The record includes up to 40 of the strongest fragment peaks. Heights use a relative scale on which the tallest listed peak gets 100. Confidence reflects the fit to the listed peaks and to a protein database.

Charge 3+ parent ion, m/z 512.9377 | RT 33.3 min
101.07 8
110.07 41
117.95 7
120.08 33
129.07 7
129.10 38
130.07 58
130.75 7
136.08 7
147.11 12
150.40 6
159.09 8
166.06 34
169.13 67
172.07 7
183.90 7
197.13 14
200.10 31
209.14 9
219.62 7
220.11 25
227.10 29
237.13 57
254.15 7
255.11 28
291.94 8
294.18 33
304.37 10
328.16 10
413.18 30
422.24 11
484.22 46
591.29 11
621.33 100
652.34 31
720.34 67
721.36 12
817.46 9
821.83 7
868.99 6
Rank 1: VHPEWAPVGAAQFK (confidence 0.90)
Modified residues: none
Theoretical neutral mass: 1535.7885 Da
Intensity explained: 64%
Backbone bonds with an ion: 6 of 13
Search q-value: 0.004
From protein: Peptidyl-prolyl cis-trans isomerase (PCOR1329_LOCUS42398, A0ABN9TU90)
Neutral mass: 1535.791 Da
Order not fixed by the main ion series: V1-H2, P3-A6, P7-V8, G9-A11
What each peak is:
* 101.07 = imm(Q)
* 110.07 = imm(H)
* 120.08 = imm(F)
* 129.07 = int GA
* 129.10 = y1-18
* 147.11 = y1
* 159.09 = imm(W)
* 169.13 = int PV-28
* 197.13 = int PV
* 200.10 = int AQ
* 209.14 = a2
* 227.10 = int PE
* 237.13 = b2
* 254.15 = int PVG
* 294.18 = y2
* 328.16 = int GAAQ
* 413.18 = int PEW
* 422.24 = y3
* 484.22 = int PEWA
* 621.33 = y6
* 817.46 = y8

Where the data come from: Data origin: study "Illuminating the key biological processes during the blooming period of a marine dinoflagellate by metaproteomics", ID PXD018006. organism=Prorocentrum donghaiense. Experimental condition: material: cells (field phytoplankton); setting: coastal sea, dinoflagellate bloom area; extract: tryptic peptides, high-pH reversed-phase fraction. Enzyme used for proteolysis: trypsin. Which instrument and fragmentation? Q Exactive HF and HCD.